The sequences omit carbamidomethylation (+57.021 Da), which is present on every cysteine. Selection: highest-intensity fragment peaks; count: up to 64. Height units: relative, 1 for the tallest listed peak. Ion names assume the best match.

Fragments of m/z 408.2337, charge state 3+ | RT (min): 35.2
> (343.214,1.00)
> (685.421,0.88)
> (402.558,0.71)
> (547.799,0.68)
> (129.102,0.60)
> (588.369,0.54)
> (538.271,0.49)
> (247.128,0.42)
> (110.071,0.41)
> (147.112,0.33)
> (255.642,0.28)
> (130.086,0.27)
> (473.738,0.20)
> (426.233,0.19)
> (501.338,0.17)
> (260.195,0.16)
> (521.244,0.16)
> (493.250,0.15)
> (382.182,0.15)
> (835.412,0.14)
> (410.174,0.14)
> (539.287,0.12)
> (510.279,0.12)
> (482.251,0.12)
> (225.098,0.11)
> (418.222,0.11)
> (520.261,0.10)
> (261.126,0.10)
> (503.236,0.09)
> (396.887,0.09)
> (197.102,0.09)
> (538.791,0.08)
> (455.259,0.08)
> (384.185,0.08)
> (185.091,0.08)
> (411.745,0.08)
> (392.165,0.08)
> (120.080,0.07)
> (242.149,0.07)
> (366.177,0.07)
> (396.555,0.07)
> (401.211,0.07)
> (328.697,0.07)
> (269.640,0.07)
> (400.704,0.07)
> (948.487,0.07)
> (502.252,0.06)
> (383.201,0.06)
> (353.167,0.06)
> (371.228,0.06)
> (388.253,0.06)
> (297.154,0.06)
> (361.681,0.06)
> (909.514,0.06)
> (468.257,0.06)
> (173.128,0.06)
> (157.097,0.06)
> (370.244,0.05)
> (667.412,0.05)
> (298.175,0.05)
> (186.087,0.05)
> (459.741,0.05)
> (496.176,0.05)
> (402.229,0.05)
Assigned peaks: y1 +K = 147.112 | y2 +L = 260.195 | y3 +Q = 388.253 | y4 +L = 501.338 | y5 +S = 588.369 | y6 +P = 685.421 | y6^2 = 343.214 | y7^2 +H = 411.745 | y8 +S = 909.514 | y8^2 = 455.259 | y10^2 +GQ = 547.799 | b4 = 401.211 | b5 +H = 538.271 | b5^2 = 269.640 | b7^2 +PS = 361.681 | b8^2 +L = 418.222 | b9^2 +Q = 482.251 | b10^2 +L = 538.791 | y1-H2O = 129.102 | y1-NH3 = 130.086 | y3-H2O = 370.244 | y3-NH3 = 371.228 | y6-H2O = 667.412 | y9-H2O^2 = 510.279 | y10-NH3^2 = 539.287 | b3-NH3 = 297.154 | b4-H2O = 383.201 | b4-NH3 = 384.185 | b5-H2O = 520.261 | b5-NH3 = 521.244 | b5-NH3^2 = 261.126 | b7-NH3^2 = 353.167 | b9-NH3^2 = 473.738 | parent-H2O^3 = 402.229 | parent-NH3^3 = 402.558 | internal-PS-CO = 157.097 | internal-PS = 185.091 | internal-GQ = 186.087 | internal-SH-CO = 197.102 | internal-SH = 225.098 | internal-LQ = 242.149 | internal-PSL = 298.175 | internal-GQSH = 410.174 | internal-PSLQ = 426.233 | Imm-H = 110.071
Call: KGQSHPSLQLK
Assignment confidence: 0.99
Modifications: none | Intensity explained: 81% | Protein match: Interleukin-37 (IL37, Q9NZH6) | Residues: 126-136 | Taxon: Homo sapiens | Order not fixed by the main ion series: G2-Q3

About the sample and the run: Species: Homo sapiens. Fragmentation = HCD.